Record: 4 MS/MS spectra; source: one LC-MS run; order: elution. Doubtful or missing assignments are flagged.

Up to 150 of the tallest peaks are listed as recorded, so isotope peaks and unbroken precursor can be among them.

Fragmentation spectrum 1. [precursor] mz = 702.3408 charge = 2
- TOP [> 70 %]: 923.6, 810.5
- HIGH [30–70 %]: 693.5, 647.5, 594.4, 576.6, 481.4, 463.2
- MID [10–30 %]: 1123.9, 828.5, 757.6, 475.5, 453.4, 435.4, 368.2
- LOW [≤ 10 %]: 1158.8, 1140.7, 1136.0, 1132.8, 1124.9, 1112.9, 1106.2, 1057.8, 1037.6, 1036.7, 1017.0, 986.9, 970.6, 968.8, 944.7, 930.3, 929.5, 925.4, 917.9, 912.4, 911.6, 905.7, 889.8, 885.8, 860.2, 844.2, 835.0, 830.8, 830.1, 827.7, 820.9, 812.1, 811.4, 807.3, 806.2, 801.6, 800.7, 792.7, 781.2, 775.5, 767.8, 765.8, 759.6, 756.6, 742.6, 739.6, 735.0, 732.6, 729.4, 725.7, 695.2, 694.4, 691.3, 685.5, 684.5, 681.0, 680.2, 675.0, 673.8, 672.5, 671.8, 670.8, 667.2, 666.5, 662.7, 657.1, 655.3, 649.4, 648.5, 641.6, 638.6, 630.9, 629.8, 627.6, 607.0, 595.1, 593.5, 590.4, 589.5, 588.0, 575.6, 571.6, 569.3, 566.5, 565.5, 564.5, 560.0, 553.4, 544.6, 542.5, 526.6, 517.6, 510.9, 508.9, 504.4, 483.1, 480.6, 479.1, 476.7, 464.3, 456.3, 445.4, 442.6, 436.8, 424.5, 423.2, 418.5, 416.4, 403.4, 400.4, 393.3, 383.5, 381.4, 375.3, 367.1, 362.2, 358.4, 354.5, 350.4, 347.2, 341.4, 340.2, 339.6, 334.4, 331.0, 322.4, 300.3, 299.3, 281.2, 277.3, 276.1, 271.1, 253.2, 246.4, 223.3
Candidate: C[Pyro-carbamidomethyl]HSIIYATGATAR
Confidence in the match: 75%
Peaks accounted for: y3 = 347.2, y4 = 418.5, y5 = 475.5, y6 = 576.6, y7 = 647.5, y8 = 810.5, y9 = 923.6, y10 = 1036.7, y11 = 1123.9, b2 = 281.2, b3 = 368.2, b4 = 481.4, b5 = 594.4, b6 = 757.6, b7 = 828.5, b8 = 929.5, y8-H2O = 792.7, b3-H2O = 350.4, b4-H2O = 463.2, b6-H2O = 739.6, b8-H2O = 911.6, b11-H2O = 1140.7, a2 = 253.2, a5 = 566.5, a4 or y9-H2O^2 = 453.4, precursor-H2O^2 = 693.5, b4-H2O+i = 464.3, y7+i = 648.5, y8+i = 811.4, b8-H2O+i = 912.4, y10+i = 1037.6, y11+i = 1124.9

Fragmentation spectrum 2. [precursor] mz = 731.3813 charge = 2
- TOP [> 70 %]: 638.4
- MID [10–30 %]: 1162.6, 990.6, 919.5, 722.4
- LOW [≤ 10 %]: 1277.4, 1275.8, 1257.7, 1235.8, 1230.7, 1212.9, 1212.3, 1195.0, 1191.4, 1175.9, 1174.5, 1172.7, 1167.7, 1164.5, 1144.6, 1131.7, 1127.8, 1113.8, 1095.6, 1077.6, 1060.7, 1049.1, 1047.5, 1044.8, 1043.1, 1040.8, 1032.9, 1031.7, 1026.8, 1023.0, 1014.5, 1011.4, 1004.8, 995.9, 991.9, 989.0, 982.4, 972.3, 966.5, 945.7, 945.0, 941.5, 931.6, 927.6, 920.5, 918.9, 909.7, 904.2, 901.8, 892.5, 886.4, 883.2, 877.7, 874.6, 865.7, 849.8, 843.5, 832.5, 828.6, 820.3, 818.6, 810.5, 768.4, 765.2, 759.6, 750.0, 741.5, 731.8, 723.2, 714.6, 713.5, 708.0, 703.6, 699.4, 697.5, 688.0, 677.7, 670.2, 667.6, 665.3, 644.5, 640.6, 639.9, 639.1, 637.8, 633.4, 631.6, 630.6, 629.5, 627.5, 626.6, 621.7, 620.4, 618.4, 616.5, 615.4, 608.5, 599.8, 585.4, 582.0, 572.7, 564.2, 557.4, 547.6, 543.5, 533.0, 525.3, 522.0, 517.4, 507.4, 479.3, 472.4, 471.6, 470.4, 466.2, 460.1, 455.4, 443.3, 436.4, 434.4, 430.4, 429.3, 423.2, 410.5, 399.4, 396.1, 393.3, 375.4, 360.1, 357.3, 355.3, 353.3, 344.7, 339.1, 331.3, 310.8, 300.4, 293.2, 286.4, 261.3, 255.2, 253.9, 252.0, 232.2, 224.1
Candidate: SVLN[Deamidated]GATDSVSVVGR
Confidence in the match: 98%
Theoretical neutral mass: 1460.7471 Da
Explained intensity: 62%
Peaks accounted for: y3 = 331.3, y5 = 517.4, y7 = 703.6, y9 = 919.5, y10 = 990.6, y11 = 1047.5, y12 = 1162.6, y12^2 = 582.0, y13^2 = 638.4, b7 = 644.5, y13-H2O^2 = 629.5, b6-H2O = 525.3, b10-H2O = 927.6, precursor-H2O^2 = 722.4, y9+i = 920.5

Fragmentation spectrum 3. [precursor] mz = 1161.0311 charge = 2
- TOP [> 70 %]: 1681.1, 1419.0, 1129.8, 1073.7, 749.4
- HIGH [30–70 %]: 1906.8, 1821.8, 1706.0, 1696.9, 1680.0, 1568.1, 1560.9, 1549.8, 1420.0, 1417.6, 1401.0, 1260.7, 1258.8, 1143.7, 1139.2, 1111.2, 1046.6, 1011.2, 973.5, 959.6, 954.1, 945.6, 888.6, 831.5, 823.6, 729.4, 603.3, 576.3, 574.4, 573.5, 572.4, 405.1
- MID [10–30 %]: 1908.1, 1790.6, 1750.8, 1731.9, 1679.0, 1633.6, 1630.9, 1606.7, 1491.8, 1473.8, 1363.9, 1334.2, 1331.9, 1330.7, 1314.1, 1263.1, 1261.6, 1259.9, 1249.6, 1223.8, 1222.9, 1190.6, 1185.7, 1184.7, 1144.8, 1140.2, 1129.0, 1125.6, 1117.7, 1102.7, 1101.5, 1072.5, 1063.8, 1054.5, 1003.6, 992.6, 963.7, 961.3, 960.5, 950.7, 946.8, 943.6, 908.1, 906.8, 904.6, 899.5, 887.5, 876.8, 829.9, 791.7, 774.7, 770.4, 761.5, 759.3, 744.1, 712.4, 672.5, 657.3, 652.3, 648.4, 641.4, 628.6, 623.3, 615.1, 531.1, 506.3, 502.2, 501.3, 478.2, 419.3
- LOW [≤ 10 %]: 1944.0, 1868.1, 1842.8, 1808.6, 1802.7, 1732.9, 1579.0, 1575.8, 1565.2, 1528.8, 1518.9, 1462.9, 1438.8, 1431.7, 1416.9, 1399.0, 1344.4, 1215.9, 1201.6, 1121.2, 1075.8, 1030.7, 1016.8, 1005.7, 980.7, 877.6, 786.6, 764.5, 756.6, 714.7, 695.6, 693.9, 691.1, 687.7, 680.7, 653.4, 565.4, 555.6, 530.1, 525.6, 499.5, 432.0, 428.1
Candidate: M[Oxidation]GINPIMMSAGELESGN[Deamidated]AGEPAK
Confidence in the match: 50%
Peaks accounted for: y5 = 501.3, y6 = 572.4, y9 = 831.5, y11 = 1073.7, y14 = 1330.7, y15 = 1417.6, y17 = 1680.0, y19^2 = 945.6, b8 = 904.6, y12-H2O = 1184.7, b7-NH3 = 756.6, b8-NH3 = 887.5, b9-H2O = 973.5, b11-H2O = 1101.5, b14-NH3 = 1473.8, b17-H2O = 1731.9, a9 = 963.7, a14 = 1462.9, b11-H2O+i = 1102.7, y12-H2O+i = 1185.7, y14+i = 1331.9

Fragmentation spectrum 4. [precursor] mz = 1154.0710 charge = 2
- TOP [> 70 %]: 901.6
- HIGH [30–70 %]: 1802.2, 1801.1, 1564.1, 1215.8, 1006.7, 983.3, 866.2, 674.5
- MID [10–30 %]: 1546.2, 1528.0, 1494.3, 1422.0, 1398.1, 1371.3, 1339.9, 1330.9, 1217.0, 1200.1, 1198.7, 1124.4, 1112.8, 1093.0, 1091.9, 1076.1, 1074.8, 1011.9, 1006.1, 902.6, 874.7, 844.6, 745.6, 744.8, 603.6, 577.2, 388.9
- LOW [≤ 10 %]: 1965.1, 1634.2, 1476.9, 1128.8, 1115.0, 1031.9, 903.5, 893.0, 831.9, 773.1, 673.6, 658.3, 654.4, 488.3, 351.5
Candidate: GEVGYPGGIFNPLNFAPTQ[Deamidated]EAK
Confidence in the match: 70%
Runners-up: GEVGYPGGIFNPLN[Deamidated]FAPTQEAK, probability 5%
The peaks do not settle the modification site.
Peaks accounted for, taking the likeliest candidate: y5 = 577.2, y6 = 674.5, y9 = 1006.7, y12 = 1330.9, y17 = 1802.2, y17^2 = 901.6, y18 = 1965.1, y18^2 = 983.3, y19^2 = 1011.9, b6 = 603.6, b11 = 1091.9, b16 = 1634.2, y8-H2O = 874.7, y11-H2O = 1198.7, b5-H2O = 488.3, b11-NH3 = 1074.8

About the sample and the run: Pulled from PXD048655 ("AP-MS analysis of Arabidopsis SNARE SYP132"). The sample derives from Arabidopsis thaliana. Plasma membrane fractions; GFP-trap co-immunoprecipitation; FASP tryptic digestion; nanoLC on a 50 cm C18 PepMap column with a 135 min gradient; Orbitrap Elite positive mode, top-3 CID/HCD data-dependent MS2. Experimental condition: material: plasma membrane fraction, GFP-trap co-immunoprecipitate. Proteins were proteolysed with trypsin. Spectra from LTQ Orbitrap Elite, fragmentation method CID. Fragment masses are of low resolution, good to about 0.5 m/z.